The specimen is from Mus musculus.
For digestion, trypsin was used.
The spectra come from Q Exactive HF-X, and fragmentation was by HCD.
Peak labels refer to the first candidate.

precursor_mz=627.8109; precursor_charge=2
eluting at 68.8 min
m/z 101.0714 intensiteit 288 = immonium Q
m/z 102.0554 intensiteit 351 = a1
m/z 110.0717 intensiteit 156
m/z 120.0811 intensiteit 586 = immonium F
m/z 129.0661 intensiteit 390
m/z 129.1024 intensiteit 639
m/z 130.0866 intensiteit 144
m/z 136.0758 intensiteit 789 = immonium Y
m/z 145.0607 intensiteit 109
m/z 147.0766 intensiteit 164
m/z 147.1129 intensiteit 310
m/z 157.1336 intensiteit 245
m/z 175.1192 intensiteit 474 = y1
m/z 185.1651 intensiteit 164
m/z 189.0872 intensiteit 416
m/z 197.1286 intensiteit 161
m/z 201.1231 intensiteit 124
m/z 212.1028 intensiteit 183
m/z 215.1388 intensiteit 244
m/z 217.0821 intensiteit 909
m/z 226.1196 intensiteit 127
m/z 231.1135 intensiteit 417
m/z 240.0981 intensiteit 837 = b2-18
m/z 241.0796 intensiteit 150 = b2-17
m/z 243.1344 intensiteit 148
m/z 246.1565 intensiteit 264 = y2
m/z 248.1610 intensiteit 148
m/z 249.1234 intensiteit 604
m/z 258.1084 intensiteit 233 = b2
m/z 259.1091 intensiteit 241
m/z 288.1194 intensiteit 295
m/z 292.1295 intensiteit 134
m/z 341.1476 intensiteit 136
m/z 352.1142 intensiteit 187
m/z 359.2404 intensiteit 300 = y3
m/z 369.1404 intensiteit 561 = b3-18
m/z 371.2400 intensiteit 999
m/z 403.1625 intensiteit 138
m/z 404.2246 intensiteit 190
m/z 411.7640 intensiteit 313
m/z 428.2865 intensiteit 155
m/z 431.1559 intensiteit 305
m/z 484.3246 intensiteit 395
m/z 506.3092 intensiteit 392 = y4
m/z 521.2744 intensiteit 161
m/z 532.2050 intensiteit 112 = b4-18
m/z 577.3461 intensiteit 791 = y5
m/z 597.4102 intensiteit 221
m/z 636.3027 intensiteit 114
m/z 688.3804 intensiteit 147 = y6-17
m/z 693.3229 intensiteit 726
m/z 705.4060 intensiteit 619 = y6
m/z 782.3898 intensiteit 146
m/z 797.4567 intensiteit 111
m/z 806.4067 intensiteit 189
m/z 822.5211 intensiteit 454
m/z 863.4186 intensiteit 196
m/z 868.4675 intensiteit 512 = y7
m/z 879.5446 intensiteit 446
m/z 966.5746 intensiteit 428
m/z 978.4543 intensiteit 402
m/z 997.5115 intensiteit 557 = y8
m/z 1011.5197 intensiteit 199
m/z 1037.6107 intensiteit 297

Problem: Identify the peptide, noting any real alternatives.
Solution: EQEYQAFLAR (confidence 99%)
Probably co-isolated: SEASGPQLLPVR (2+, m/z 627.35): b2 = 217.0821, b3 = 288.1194, y3 = 371.2400, y4 = 484.3246, y5 = 597.4102, y7 = 822.5211, y8 = 879.5446, y9 = 966.5746, y10 = 1037.6107